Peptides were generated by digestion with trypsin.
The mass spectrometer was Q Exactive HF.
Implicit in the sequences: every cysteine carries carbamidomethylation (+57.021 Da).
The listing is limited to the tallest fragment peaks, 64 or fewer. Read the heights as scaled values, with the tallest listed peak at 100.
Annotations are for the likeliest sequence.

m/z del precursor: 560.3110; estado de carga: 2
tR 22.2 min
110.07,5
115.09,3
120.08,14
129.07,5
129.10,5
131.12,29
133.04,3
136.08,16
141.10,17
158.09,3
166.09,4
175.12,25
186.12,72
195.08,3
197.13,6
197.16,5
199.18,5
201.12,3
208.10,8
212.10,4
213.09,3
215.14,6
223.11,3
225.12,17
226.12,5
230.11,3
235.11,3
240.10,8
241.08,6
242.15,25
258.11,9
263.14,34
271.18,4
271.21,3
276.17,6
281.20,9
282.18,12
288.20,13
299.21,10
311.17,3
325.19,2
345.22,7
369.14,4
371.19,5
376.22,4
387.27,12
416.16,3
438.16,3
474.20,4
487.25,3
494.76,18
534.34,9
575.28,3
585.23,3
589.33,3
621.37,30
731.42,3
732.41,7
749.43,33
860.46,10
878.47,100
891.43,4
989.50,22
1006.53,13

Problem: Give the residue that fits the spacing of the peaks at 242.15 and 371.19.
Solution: The spacing comes out at 129.04. That corresponds to glutamate (E), residue mass 129.04.

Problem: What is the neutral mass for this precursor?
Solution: Evaluating 2 × (m/z − 1.00728) gives 1118.607 Da.

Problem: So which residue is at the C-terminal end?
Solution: Residue: arginine (R).

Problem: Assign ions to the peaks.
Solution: 878.47: y7, 749.43: y6, 621.37: y5, 242.15: b2, 175.12: y1, 989.50: y8-17, 494.76: y8-18^2, 225.12: b2-17, 120.08: immonium F, 1006.53: y8, 288.20: y2, 387.27: y3, 860.46: y7-18, 534.34: y4, 258.11: QE internal, 240.10: QE-18 internal, 732.41: y6-17, 371.19: b3, 271.18: y2-17, 731.42: y6-18, 235.11: SF internal, 230.11: QE-28 internal, 158.09: y1-17

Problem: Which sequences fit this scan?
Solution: IQEQSFVIR
Est. probability: 99%